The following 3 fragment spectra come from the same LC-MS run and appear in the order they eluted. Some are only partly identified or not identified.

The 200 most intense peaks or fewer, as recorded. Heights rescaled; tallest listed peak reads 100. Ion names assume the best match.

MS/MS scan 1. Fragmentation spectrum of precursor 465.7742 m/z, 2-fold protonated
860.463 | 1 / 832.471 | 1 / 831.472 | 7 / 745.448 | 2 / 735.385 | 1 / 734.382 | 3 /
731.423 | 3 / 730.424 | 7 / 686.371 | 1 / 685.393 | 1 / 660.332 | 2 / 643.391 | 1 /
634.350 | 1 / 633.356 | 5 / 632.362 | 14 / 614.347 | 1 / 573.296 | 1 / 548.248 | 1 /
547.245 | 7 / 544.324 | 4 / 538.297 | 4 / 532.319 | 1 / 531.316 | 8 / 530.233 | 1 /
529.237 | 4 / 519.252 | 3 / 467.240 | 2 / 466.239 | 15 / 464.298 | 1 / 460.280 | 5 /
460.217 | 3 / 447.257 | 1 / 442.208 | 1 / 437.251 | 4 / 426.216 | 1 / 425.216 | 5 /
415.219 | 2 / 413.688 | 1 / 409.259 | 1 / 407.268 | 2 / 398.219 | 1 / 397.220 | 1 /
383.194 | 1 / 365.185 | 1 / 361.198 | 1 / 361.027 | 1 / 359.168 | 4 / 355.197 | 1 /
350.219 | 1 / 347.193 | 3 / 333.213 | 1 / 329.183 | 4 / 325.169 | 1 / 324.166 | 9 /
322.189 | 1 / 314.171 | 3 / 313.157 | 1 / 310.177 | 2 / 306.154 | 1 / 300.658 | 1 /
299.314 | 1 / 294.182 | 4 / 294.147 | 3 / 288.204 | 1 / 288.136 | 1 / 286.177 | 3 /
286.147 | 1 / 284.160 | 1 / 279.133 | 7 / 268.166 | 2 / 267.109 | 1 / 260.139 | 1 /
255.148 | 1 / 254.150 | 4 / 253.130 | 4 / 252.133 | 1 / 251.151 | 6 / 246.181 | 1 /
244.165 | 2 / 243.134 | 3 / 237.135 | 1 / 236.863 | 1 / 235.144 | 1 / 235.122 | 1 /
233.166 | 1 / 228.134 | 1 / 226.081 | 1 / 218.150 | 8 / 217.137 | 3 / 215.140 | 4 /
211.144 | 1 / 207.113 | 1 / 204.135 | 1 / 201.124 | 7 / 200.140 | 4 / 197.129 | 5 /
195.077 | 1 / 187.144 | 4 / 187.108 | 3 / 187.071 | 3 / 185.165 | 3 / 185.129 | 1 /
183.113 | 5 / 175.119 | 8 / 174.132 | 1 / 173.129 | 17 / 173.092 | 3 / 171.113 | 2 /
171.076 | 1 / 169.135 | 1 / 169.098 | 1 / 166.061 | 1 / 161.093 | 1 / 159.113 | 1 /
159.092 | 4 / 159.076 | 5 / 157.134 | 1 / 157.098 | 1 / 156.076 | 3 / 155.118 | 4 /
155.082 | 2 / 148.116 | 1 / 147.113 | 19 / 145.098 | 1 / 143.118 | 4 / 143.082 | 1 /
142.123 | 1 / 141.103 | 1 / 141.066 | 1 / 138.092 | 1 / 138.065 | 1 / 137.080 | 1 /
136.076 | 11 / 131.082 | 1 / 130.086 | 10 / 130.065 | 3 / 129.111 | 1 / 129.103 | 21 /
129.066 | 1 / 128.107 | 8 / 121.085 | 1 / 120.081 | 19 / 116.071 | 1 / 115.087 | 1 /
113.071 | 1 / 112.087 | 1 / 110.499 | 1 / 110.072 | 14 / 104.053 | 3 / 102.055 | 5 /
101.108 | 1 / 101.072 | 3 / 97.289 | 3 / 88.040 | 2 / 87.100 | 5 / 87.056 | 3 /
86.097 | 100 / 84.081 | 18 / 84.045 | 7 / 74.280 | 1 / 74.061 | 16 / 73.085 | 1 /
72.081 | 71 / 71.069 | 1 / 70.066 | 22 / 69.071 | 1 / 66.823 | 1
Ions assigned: 72.081 = Imm-V | 73.085 = Imm-V M+1 | 74.061 = Imm-T | 84.081 = Imm-K-NH3 | 86.097 = Imm-L/I | 87.100 = Imm-L/I M+1 | 101.108 = Imm-K | 110.072 = Imm-H | 120.081 = Imm-F | 121.085 = Imm-F M+1 | 129.103 = y1-H2O | 130.086 = y1-NH3 | 147.113 = y1 | 148.116 = y1 M+1 | 159.113 = SV-CO internal | 169.098 = SV-H2O internal | 173.129 = a2 | 174.132 = a2 M+1 | 183.113 = b2-H2O | 187.108 = SV internal | 201.124 = b2 | 237.135 = VH internal | 251.151 = HL internal | 294.182 = y2 | 306.154 = SVH-H2O internal | 310.177 = b6-H2O++ | 324.166 = SVH internal | 325.169 = SVH internal M+1 | 350.219 = VHL internal | 398.219 = HLF internal | 407.268 = y3 | 425.216 = TSVH internal | 426.216 = TSVH internal M+1 | 437.251 = SVHL internal | 544.324 = y4 | 643.391 = y5 | 730.424 = y6 | 731.423 = y6 M+1 | 831.472 = y7 | 832.471 = y7 M+1
Peptide: VTSVHLFK (95%)
Modified residues: none
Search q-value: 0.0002
Precursor neutral mass: 929.534 Da
Termini: one end was not made by the enzyme
Residues whose order the peaks leave open: none

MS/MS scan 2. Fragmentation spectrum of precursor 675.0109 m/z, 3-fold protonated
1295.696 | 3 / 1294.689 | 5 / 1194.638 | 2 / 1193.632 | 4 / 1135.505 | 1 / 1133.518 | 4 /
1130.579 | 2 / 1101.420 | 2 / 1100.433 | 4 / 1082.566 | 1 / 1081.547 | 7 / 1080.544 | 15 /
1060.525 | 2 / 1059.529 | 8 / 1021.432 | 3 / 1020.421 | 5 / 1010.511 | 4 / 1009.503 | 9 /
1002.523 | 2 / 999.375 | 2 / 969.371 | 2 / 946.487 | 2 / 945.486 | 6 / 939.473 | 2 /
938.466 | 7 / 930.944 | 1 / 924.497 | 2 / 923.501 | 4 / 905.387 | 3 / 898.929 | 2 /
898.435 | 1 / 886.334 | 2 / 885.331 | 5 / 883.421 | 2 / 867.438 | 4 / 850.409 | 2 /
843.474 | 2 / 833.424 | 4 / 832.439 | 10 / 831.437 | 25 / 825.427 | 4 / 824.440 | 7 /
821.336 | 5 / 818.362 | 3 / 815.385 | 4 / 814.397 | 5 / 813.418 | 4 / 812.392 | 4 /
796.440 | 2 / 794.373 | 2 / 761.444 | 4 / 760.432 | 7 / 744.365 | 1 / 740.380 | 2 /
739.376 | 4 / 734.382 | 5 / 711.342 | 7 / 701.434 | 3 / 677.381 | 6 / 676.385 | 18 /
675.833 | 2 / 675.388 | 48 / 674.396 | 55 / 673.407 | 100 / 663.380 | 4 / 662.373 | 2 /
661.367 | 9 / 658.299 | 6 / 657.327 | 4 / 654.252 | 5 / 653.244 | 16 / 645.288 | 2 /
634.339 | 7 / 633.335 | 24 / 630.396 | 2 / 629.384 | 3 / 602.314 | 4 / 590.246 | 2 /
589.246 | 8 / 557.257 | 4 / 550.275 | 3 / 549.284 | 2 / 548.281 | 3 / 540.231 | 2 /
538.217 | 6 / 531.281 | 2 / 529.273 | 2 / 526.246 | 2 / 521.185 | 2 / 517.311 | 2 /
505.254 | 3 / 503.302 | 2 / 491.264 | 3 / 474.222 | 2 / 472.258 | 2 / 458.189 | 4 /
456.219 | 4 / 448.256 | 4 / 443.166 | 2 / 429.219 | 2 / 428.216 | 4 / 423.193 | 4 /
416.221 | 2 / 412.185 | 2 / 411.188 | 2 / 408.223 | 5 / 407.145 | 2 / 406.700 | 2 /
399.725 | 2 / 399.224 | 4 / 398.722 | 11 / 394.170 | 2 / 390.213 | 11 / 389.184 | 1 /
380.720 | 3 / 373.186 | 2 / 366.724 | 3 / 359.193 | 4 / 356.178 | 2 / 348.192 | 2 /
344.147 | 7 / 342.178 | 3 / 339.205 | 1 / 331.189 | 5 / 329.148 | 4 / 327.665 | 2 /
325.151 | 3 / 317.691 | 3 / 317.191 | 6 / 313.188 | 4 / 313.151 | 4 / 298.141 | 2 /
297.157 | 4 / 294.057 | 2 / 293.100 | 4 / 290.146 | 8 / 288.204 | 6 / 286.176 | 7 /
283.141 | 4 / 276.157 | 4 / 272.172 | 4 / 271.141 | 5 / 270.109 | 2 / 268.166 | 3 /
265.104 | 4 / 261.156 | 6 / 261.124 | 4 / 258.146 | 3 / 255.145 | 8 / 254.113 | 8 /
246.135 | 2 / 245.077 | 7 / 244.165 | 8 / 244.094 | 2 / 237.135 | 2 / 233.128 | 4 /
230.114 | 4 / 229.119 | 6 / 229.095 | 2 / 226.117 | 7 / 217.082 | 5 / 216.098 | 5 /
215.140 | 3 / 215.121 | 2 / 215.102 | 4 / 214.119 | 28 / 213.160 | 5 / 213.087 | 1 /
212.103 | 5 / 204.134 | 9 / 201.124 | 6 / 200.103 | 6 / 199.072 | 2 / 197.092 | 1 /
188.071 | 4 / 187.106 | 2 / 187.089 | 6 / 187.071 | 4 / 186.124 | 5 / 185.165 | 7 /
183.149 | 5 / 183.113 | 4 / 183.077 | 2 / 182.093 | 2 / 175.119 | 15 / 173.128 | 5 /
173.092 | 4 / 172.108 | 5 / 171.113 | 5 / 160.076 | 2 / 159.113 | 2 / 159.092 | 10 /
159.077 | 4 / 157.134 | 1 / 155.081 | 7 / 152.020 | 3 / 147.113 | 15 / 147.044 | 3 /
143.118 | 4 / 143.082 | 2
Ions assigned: 147.113 = y1 | 172.108 = a2 | 182.093 = b2-H2O | 183.077 = b2-NH3 | 200.103 = b2 | 244.165 = y2 | 254.113 = b3-NH3 | 271.141 = b3 | 325.151 = b4-NH3 | 342.178 = b4 | 412.185 = b5-NH3 | 505.254 = y10++ | 531.281 = y5 | 602.314 = y6 | 711.342 = b8-H2O | 739.376 = y7 | 740.380 = y7 M+1 | 812.392 = b9-H2O | 850.409 = y8-NH3 | 867.438 = y8 | 938.466 = y9 | 939.473 = y9 M+1 | 1009.503 = y10 | 1010.511 = y10 M+1 | 1080.544 = y11 | 1081.547 = y11 M+1 | 1193.632 = y12 | 1194.638 = y12 M+1 | 1294.689 = y13 | 1295.696 = y13 M+1
Peptide: QAAASATQTIAAAQHAAS(+27.99)TPK (60%) or QAAASATQTIAAAQHAAST(+27.99)PK (25%)
The doubt is over which residue is modified.
Precursor neutral mass: 2022.011 Da

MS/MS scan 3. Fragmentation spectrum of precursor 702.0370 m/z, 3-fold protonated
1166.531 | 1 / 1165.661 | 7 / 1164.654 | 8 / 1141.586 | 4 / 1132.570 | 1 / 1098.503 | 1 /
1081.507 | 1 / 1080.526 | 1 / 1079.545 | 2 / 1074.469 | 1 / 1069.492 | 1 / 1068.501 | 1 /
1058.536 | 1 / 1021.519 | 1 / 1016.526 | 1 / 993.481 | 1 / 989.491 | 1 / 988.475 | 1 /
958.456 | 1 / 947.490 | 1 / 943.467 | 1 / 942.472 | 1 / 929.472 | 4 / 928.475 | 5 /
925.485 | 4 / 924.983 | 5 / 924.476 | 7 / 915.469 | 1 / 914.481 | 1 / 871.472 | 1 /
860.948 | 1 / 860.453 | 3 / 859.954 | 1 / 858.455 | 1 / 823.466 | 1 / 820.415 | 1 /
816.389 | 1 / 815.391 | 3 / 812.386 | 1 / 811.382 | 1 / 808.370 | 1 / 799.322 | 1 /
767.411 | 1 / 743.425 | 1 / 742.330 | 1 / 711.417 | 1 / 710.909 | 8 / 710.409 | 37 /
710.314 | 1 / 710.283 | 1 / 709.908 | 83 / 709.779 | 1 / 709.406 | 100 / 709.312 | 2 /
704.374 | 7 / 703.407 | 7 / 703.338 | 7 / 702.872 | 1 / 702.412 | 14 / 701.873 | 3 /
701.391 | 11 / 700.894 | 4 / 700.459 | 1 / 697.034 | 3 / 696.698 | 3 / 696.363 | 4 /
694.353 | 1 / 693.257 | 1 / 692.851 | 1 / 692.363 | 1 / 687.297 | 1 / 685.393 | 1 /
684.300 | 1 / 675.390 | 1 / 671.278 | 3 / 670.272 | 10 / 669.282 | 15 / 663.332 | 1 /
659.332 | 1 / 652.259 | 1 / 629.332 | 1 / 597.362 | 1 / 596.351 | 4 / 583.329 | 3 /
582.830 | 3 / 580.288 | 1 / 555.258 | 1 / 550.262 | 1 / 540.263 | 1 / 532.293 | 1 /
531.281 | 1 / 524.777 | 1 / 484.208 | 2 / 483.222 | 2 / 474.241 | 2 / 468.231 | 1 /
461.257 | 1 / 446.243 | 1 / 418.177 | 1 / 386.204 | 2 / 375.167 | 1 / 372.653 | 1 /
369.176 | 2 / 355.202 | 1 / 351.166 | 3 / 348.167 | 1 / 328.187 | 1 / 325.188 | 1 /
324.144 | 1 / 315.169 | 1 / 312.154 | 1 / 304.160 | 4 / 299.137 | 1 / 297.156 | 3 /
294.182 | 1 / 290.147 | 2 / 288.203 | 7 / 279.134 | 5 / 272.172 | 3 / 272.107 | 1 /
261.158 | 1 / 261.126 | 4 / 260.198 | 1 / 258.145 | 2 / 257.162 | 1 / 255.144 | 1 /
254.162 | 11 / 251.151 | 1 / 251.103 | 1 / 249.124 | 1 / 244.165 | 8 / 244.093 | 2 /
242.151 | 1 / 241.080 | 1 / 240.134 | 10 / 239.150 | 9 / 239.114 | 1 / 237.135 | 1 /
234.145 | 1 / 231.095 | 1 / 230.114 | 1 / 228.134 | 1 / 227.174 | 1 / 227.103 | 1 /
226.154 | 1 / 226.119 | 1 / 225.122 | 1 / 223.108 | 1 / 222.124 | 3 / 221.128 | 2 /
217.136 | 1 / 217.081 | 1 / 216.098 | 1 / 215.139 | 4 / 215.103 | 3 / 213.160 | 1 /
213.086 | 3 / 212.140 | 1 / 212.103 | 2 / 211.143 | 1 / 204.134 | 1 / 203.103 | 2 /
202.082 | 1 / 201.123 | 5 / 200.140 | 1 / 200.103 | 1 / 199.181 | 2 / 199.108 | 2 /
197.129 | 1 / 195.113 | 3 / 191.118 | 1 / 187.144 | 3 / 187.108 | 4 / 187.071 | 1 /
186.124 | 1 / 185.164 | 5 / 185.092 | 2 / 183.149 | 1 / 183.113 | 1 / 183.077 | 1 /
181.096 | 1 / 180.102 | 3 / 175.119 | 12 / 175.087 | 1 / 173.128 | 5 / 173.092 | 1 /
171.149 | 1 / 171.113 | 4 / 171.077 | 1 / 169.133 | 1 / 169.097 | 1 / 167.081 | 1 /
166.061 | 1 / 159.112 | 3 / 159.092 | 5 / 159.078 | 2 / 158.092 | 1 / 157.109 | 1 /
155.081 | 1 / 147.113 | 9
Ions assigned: 157.109 = y1-H2O | 158.092 = y1-NH3 | 159.078 = N(+0.98)A-CO internal | 169.133 = PV-CO internal | 175.119 = y1 | 183.149 = LP-CO internal | 185.092 = b3-NH3++ | 187.071 = N(+0.98)A internal | 195.113 = PP internal | 197.129 = PV internal | 200.140 = VQ-CO internal | 211.143 = LP internal | 212.103 = PN internal | 213.086 = DP internal | 228.134 = VQ internal | 239.150 = b2-H2O | 240.134 = b2-NH3 | 254.162 = y2-H2O | 255.144 = y2-NH3 | 257.162 = b2 | 258.145 = KE internal | 272.172 = y2 | 294.182 = PPV internal | 325.188 = PVQ internal | 369.176 = b3-NH3 | 386.204 = b3 | 483.222 = b4-H2O | 484.208 = b4-NH3 | 582.830 = y10++ | 583.329 = y10++ M+1 | 596.351 = y5 | 669.282 = b6-H2O | 670.272 = b6-NH3 | 671.278 = b6-NH3 M+1 | 675.390 = PRPPVQ internal | 687.297 = b6 | 696.363 = prec-NH3+++ | 696.698 = prec-NH3+++ M+1 | 697.034 = prec-NH3+++ M+2 | 709.406 = y12++ | 709.908 = y12++ M+1 | 710.409 = y12++ M+2 | 710.909 = y12++ M+3 | 743.425 = y6 | 859.954 = y15++ | 871.472 = y7 | 915.469 = y16-H2O++ | 924.476 = y16++ | 924.983 = y16++ M+1 | 925.485 = y16++ M+2 | 1164.654 = y10 | 1165.661 = y10 M+1
Peptide: QKEN(+0.98)ADPRPPVQFPNLPR (80%) or something else (20%)
Precursor neutral mass: 2103.089 Da

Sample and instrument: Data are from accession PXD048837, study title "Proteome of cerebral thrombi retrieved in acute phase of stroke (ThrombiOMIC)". The sample under study is from Homo sapiens. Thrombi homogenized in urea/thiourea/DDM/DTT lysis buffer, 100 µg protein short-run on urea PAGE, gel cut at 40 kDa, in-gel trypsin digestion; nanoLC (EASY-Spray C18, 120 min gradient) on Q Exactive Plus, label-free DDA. Sample conditions: material: cerebral thrombus; clinical group: acute ischemic stroke with large vessel occlusion; treatment: mechanical thrombectomy; extract: gel portion 130-40 kDa, in-gel tryptic digest. Digestion was done with trypsin. Frag. method: HCD.